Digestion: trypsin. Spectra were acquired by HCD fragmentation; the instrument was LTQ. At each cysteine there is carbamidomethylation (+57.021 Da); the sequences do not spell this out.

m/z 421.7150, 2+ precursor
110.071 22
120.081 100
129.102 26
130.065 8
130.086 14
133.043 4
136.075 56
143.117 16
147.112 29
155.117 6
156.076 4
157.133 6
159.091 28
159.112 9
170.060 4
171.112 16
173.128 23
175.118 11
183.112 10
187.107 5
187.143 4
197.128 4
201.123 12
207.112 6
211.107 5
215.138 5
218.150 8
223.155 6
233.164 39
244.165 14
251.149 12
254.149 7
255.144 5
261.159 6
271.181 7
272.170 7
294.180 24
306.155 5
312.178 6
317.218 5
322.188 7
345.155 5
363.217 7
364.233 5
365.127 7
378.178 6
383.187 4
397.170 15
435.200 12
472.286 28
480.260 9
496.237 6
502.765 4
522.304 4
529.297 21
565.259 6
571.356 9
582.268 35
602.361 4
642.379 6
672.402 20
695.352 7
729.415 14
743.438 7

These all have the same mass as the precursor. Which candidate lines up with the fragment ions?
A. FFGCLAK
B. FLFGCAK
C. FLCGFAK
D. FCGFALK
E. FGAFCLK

Choice B (FLFGCAK). Matched b and y ions: 3 for A, 7 for B, 5 for C, 3 for D and 2 for E.

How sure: 99%
Fragment ions:
* 120.081 = Imm-F
* 129.102 = y1-H2O+
* 130.086 = y1-NH3+
* 133.043 = Imm-C(cam)
* 147.112 = y1+
* 201.123 = y2-NH3+
* 218.150 = y2+
* 233.164 = a2+
* 261.159 = b2+
* 365.127 = int. FGC
* 378.178 = y3+
* 435.200 = y4+
* 582.268 = y5+
* 695.352 = y6+